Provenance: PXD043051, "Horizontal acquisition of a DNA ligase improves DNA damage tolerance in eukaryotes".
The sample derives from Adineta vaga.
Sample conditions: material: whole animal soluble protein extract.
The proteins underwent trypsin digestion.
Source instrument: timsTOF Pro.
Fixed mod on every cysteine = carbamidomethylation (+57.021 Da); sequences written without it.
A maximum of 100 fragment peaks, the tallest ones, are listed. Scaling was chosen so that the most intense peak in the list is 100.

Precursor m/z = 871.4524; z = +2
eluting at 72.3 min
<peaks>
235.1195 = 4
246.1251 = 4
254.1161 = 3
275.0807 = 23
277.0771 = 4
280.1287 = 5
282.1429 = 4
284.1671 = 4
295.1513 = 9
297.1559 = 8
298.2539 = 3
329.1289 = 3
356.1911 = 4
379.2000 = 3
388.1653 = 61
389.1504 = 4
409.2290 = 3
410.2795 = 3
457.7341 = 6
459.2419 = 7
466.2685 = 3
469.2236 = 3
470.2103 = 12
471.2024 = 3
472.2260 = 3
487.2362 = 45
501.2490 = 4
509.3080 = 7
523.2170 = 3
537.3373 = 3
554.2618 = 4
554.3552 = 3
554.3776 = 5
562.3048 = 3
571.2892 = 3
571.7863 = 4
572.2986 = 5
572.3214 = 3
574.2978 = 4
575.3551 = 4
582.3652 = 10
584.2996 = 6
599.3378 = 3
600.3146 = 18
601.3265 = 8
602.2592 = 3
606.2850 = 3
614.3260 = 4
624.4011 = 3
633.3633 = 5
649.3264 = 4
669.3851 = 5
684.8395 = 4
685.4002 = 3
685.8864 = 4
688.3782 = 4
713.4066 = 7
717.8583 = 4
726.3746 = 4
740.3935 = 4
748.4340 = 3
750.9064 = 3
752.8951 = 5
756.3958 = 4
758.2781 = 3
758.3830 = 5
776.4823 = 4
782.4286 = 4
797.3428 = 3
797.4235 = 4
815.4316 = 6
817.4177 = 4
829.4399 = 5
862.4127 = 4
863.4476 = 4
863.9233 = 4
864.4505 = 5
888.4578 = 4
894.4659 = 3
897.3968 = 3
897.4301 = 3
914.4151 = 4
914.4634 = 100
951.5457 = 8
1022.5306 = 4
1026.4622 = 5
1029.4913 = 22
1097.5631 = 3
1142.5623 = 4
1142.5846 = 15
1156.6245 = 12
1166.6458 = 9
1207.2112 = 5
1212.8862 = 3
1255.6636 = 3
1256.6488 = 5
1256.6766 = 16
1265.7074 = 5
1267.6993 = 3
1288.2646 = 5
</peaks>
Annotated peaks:
| m/z | ion |
|---|---|
| 459.2419 | y3 |
| 817.4177 | y7 |
| 914.4634 | y8 |
| 457.7341 | y8(2+) |
| 1029.4913 | y9 |
| 1142.5846 | y10 |
| 571.7863 | y10(2+) |
| 1255.6636 | y11 |
| 275.0807 | b2 |
| 388.1653 | b3 |
| 487.2362 | b4 |
| 600.3146 | b5 |
| 713.4066 | b6 |
| 1022.5306 | b9 |
| 295.1513 | y2-NH3 |
| 897.4301 | y8-NH3 |
| 469.2236 | b4-H2O |
| 470.2103 | b4-NH3 |
| 572.3214 | a5 |
Call: NCLVIIDPPFGGFHR (prob. 90%)
Modified residues: only the fixed ones | Formula: C80H120N22O20S | Theoretical neutral mass: 1740.8770 Da | Mass error: +7.6 ppm | Explained intensity: 49% | Backbone bonds with an ion: 9 of 14